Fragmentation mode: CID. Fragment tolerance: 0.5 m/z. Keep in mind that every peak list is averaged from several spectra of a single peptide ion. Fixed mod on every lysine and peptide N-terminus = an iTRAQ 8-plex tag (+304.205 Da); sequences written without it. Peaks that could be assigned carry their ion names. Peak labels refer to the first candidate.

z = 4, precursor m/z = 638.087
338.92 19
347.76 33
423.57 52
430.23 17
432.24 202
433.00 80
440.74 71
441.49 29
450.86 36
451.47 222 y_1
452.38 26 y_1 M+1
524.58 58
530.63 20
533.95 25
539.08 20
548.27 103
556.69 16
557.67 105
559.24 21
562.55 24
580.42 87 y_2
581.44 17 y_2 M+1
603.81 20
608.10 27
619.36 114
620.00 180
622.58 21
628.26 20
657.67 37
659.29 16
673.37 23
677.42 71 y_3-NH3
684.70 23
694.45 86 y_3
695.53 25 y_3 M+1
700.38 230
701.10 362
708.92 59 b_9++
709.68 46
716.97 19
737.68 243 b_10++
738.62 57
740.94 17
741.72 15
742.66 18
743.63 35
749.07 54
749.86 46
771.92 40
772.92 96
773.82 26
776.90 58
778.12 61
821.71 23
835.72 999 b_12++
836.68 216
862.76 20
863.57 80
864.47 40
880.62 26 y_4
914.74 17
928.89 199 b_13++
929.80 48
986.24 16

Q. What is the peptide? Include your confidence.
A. VQWMHIDMAGPVWNEK
Chance of being right: 99%
Alternatives: none found

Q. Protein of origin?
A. Leucine aminopeptidase 1 (LAP1, P30184), residues 483 to 498.

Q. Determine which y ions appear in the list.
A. y1, y2, y3 and y4.